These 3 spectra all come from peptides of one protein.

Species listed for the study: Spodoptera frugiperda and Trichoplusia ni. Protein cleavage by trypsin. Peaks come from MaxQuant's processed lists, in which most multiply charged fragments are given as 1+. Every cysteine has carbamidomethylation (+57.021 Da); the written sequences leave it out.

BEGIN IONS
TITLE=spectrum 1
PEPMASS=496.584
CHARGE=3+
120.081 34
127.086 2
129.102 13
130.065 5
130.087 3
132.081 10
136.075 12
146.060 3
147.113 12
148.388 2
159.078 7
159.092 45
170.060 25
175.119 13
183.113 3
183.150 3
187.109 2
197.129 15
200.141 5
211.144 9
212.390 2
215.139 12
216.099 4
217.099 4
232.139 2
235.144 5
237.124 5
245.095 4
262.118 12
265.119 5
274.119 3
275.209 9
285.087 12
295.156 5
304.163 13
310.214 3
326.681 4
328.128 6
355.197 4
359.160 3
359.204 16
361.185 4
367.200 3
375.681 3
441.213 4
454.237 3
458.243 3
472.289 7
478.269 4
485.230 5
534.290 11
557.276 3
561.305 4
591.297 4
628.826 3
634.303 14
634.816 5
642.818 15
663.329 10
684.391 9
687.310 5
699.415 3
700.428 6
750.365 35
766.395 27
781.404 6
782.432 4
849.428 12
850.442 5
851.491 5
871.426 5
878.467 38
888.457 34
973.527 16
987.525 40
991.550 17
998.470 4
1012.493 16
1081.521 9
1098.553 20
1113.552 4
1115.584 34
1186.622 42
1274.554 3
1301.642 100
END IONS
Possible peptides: {"FNLTYVSESGDKK": "confident, 99%"}
Assignments: 147.11 (y1), 275.21 (y2), 534.29 (y5), 663.33 (y6), 750.37 (y7), 375.68 (y7^2+), 849.43 (y8), 1012.49 (y9), 1113.55 (y10), 557.28 (y10^2+), 262.12 (b2), 129.10 (y1-H2O), 130.09 (y1-NH3), 187.11 (y3-NH3^2+), 245.10 (b2-NH3), 458.24 (b4-H2O), 120.08 (imm(F)), 136.08 (imm(Y))

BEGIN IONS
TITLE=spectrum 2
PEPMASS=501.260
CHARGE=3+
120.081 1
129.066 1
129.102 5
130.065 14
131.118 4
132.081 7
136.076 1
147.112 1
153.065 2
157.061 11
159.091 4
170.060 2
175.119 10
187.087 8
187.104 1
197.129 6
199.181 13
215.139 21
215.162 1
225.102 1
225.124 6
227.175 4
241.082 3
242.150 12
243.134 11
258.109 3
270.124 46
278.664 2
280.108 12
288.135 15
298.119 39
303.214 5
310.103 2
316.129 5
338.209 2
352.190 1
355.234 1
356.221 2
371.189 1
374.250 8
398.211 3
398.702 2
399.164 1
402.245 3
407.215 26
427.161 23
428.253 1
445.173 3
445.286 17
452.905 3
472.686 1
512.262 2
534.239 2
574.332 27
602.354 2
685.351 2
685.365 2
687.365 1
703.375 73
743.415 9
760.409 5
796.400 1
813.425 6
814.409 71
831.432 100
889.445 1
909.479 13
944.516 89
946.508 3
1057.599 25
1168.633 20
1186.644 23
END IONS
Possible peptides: {"EWEIIQEEAAKR": "confident, 99%"}
Assignments: 175.12 (y1), 303.21 (y2), 374.25 (y3), 445.29 (y4), 574.33 (y5), 703.38 (y6), 352.19 (y6^2+), 831.43 (y7), 944.52 (y8), 1057.60 (y9), 1186.64 (y10), 316.13 (b2), 445.17 (b3), 278.66 (y5-H2O^2+), 685.37 (y6-H2O), 813.43 (y7-H2O), 814.41 (y7-NH3), 407.22 (y7-H2O^2+), 1168.63 (y10-H2O), 298.12 (b2-H2O), 427.16 (b3-H2O), 288.14 (a2), 199.18 (internal II-CO), 215.14 (internal EI-CO), 225.12 (internal EI-H2O), 227.18 (internal II), 242.15 (internal IQ), 243.13 (internal EI), 258.11 (internal QE), 355.23 (internal IIQ), 159.09 (imm(W))

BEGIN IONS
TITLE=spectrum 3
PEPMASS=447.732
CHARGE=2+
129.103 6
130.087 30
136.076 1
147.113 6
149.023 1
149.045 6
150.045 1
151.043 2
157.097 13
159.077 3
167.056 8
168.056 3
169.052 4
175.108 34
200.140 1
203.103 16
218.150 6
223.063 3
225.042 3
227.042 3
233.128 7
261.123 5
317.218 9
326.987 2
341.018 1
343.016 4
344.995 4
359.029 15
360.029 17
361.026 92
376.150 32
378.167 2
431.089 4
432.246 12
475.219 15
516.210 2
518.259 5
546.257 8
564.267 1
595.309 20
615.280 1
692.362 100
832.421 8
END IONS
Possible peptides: {"TTPYDVAK": "confident, 99%"}
Assignments: 147.11 (y1), 218.15 (y2), 317.22 (y3), 432.25 (y4), 595.31 (y5), 692.36 (y6), 203.10 (b2), 129.10 (y1-H2O), 130.09 (y1-NH3), 200.14 (y2-H2O), 175.11 (a2), 233.13 (internal PY-CO), 261.12 (internal PY), 376.15 (internal PYD), 378.17 (internal YDV), 475.22 (internal PYDV), 546.26 (internal PYDVA), 136.08 (imm(Y))

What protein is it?
threonine--tRNA ligase (LOC113502506, A0A7E5WGS5, Trichoplusia ni).

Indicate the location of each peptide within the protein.
TTPYDVAK (106-113), EWEIIQEEAAKR (316-327), FNLTYVSESGDKK (577-589).

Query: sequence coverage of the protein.
They account for 33 of the protein's 730 residues (5%).